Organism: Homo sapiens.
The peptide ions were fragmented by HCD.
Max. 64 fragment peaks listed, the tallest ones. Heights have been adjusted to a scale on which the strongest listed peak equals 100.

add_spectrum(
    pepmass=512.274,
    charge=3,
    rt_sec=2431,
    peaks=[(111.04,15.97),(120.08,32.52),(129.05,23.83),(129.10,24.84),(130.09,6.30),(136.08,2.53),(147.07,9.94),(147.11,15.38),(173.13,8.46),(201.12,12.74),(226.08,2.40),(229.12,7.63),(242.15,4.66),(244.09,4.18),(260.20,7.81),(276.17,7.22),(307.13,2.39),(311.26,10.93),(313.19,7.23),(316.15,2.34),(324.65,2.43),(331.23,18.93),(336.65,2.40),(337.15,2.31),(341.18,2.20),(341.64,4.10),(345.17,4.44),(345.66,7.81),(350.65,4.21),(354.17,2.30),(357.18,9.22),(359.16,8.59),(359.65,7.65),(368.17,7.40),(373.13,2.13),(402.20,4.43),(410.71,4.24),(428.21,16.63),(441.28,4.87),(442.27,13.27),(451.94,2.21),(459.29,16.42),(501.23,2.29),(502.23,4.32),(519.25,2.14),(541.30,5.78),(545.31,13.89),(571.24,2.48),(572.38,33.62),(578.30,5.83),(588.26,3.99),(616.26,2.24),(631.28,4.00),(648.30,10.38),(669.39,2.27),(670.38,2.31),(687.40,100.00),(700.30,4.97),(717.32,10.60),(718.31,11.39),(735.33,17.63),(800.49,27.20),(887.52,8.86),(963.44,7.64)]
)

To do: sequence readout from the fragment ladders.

The neutral mass is 1533.800 Da for the 3+ precursor at m/z 512.274.

y ions read from the C-terminal end; the starting point is water plus a proton (19.018):
y1 147.11: +128.09 = K
y2 260.20: +113.09 = L/I
y3 331.23: +71.03 = A
y4 459.29: +128.06 = Q
y5 572.38: +113.09 = L/I
y6 687.40: +115.02 = D
y7 800.49: +113.09 = L/I
y8 887.52: +87.03 = S
Remainder from the last y ion to MH+: 647.29 = a gap of unknown composition

The b series goes from the N-terminus, and its starting value is a proton (1.007):
b2 276.17: +275.16 = maybe F + K; order not shown
b4 519.25: +243.08 = maybe D + Q, or E + N; order not shown
b5 648.30: +129.05 = E
b6 735.33: +87.03 = S
b8 963.44: +228.11 = maybe D + L/I, or E + V, or M + P; order not shown

Sequence with mass gaps: {275.16}{243.08}ESLDLQALK. Any L could be I.

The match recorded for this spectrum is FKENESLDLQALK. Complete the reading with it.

Gap 275.16 -> FK (275.163)
Gap 243.08 -> EN (243.086)
The whole peptide comes to 1533.804 Da, against 1533.800 measured.

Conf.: 99%
Peak assignments: y1 147.11, y2 260.20, y3 331.23, y4 459.29, y5 572.38, y6 687.40, y7 800.49, y8 887.52, b2 276.17, b4 519.25, b5 648.30, b5²⁺ 324.65, b6 735.33, b6²⁺ 368.17, b8 963.44, y1-H2O 129.10, y1-NH3 130.09, y4-H2O 441.28, y4-NH3 442.27, y6-H2O 669.39, y6-NH3 670.38, b4-NH3 502.23, b6-H2O 717.32, b6-H2O²⁺ 359.16, b6-NH3²⁺ 359.65, internal SL-CO 173.13, internal SL 201.12, internal EN-H2O 226.08, internal LD 229.12, internal LQ 242.15, internal EN 244.09, internal LQA 313.19, internal SLD 316.15, internal DLQ 357.18, internal ENE 373.13, internal DLQA 428.21, internal KENE 501.23, imm(F) 120.08